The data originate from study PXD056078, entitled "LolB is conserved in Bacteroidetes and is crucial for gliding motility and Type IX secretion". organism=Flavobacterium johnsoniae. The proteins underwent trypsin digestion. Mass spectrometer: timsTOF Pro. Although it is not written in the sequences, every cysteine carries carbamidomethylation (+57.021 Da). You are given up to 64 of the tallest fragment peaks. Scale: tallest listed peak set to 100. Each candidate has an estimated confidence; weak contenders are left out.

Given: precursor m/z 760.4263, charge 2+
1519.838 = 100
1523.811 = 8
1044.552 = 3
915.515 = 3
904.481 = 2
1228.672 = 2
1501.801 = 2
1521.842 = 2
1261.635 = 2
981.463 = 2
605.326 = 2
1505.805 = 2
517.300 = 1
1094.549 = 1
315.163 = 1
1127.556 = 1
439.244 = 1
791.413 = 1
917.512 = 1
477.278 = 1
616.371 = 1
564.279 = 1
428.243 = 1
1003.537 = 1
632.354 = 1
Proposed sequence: KYALEGELVEQIK
Reliability: 90%
Mods: none
Calculated monoisotopic mass: 1518.8294 Da
Cleavages seen: 5 of 12
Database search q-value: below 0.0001
Observed mass: 1518.838 Da
Annotation:
1519.838 = 100 precursor
1523.811 = 8 none
1044.552 = 3 y9
915.515 = 3 y8
904.481 = 2 b8
1228.672 = 2 y11
1501.801 = 2 none
1521.842 = 2 none
1261.635 = 2 none
981.463 = 2 none
605.326 = 2 b5
1505.805 = 2 none
517.300 = 1 y4
1094.549 = 1 none
315.163 = 1 none
1127.556 = 1 none
439.244 = 1 none
791.413 = 1 none
917.512 = 1 none
477.278 = 1 none
616.371 = 1 y5
564.279 = 1 none
428.243 = 1 none
1003.537 = 1 b9
632.354 = 1 none